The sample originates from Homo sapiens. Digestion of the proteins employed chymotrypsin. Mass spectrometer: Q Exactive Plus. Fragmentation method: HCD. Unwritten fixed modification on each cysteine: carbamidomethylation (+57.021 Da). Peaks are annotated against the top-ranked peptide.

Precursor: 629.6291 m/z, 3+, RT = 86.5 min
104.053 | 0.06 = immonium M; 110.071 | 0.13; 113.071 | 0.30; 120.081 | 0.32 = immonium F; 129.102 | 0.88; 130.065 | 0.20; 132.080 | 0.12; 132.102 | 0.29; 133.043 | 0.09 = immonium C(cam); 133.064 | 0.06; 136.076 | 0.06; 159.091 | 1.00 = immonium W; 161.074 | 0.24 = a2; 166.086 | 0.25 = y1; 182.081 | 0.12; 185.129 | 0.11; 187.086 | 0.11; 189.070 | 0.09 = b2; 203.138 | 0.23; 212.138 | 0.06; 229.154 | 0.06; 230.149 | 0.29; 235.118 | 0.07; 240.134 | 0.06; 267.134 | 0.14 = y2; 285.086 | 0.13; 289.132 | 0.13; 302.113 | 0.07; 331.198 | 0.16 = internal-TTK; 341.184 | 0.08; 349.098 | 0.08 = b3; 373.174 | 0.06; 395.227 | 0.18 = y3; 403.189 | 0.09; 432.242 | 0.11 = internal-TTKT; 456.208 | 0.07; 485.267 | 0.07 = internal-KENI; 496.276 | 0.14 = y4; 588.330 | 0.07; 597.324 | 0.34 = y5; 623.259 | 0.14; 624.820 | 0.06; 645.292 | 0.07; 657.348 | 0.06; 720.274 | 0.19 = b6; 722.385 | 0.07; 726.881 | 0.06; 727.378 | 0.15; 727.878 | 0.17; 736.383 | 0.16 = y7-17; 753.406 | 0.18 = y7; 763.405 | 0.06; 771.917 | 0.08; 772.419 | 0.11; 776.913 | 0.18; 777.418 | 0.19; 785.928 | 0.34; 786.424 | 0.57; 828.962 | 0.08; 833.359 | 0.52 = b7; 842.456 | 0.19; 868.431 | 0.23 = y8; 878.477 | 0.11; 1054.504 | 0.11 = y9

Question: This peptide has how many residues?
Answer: Residue count: 16.

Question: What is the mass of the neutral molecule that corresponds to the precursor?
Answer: From (m/z − 1.00728) × 3 we get 1885.865 Da.

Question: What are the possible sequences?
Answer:
* GMCKENIWDGVTTKTF (0.99)

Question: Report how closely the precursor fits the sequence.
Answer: Theoretical m/z = 629.6307, thus error = -2.5 ppm.

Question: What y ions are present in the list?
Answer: y1, y2, y3, y4, y5, y7, y8 and y9.